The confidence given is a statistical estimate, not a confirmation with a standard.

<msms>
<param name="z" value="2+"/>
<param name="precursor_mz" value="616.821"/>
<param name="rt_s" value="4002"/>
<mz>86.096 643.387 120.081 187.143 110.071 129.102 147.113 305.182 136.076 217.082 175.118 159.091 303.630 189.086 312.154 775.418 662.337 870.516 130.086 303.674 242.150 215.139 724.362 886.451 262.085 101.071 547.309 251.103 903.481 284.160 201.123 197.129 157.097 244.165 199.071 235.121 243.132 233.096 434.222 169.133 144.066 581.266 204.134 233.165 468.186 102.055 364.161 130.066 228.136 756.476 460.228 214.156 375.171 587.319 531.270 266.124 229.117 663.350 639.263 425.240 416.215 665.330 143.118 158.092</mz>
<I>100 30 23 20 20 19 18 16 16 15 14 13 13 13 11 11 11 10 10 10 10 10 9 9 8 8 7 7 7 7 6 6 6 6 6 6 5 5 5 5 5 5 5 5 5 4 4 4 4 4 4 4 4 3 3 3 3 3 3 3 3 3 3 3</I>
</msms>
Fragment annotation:
| m/z | ion |
|---|---|
| 147.113 | y(1) +K |
| 204.134 | y(2) +G |
| 305.182 | y(3) +T |
| 434.222 | y(4) +E |
| 547.309 | y(5) +L |
| 662.337 | y(6) +D |
| 775.418 | y(7) +I |
| 903.481 | y(8) +Q |
| 217.082 | b(2) +DT |
| 129.102 | y(1)-H2O |
| 130.086 | y(1)-NH3 |
| 416.215 | y(4)-H2O |
| 886.451 | y(8)-NH3 |
| 199.071 | b(2)-H2O |
| 312.154 | b(3)-H2O |
| 189.086 | a(2) |
| 187.143 | int TI-CO |
| 197.129 | int TI-H2O |
| 201.123 | int ID-CO |
| 214.156 | int IQ-CO |
| 215.139 | int TI |
| 229.117 | int ID |
| 242.150 | int IQ |
| 243.132 | int LE |
| 86.096 | immonium L/I |
| 101.071 | immonium Q |
| 102.055 | immonium E |
Best match: DTIQIDLETGK (99%)
PTMs: none; Elemental formula: C52H89N13O21; Monoisotopic mass: 1231.6296 Da; Matched intensity: 55%; Bonds covered: 9 of 10; Measured neutral mass: 1231.627 Da

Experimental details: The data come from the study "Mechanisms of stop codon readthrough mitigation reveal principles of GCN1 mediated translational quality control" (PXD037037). Species listed for the study: Caenorhabditis elegans and Homo sapiens. Peptides were produced with trypsin as the protease. Note that the data were acquired on Q Exactive HF with HCD fragmentation.